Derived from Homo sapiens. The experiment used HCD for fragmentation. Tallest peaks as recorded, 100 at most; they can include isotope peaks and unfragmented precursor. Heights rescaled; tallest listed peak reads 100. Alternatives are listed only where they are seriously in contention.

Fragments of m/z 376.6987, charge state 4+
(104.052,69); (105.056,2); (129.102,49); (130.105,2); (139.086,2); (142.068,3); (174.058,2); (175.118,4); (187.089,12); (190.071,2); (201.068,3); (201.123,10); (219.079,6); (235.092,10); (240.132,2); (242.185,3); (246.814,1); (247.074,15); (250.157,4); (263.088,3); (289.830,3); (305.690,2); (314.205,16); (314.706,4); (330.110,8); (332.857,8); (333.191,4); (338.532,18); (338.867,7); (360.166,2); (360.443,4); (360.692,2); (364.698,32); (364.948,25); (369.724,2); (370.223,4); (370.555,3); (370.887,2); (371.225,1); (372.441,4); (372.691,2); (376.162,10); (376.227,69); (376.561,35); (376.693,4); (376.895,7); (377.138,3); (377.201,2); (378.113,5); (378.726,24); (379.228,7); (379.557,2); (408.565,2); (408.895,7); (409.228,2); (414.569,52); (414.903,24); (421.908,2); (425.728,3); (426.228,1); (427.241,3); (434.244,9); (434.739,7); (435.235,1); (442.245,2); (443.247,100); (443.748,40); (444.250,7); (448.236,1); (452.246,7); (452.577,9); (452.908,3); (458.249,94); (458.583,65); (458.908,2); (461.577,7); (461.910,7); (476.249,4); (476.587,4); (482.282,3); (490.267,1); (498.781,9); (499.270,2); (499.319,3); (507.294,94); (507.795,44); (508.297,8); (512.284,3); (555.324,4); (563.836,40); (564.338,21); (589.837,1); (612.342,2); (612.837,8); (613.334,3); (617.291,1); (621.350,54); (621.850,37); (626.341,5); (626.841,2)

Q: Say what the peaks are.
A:
443.247  y7++
458.249  y11+++
507.294  y8++
104.052  imm M
458.583  y11+++ M+1
621.350  y10++
414.569  y10+++
507.795  y8++ M+1
563.836  y9++
443.748  y7++ M+1
621.850  y10++ M+1
414.903  y10+++ M+1
378.726  y6++
564.338  y9++ M+1
338.532  y8+++
314.205  y5++
247.074  int(MD)
235.092  a2
434.244  y7-H2O++
498.781  y8-NH3++
508.297  y8++ M+2
612.837  y10-NH3++
444.250  y7++ M+2
338.867  y8+++ M+1
379.228  y6++ M+1
219.079  int(MD-CO)
314.706  y5++ M+1
372.441  precursor-NH3++++
175.118  y1
250.157  y4++
555.324  y9-NH3++
613.334  y10-NH3++ M+1
242.185  int(LK)
482.282  y4-NH3
263.088  b2
612.342  y10-H2O++
369.724  y6-H2O++
372.691  precursor-NH3++++ M+1
105.056  imm M M+1
305.690  y5-NH3++
371.225  int(LKE)

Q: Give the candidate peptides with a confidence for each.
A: MMDLKEEKPRAR [99%]

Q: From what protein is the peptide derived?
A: Serum paraoxonase/arylesterase 2 (PON2, Q15165), residues 87 to 98.

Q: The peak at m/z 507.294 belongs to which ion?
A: m/z 507.294 is due to y8++, that is, the last 8 residues (KEEKPRAR), charge 2+.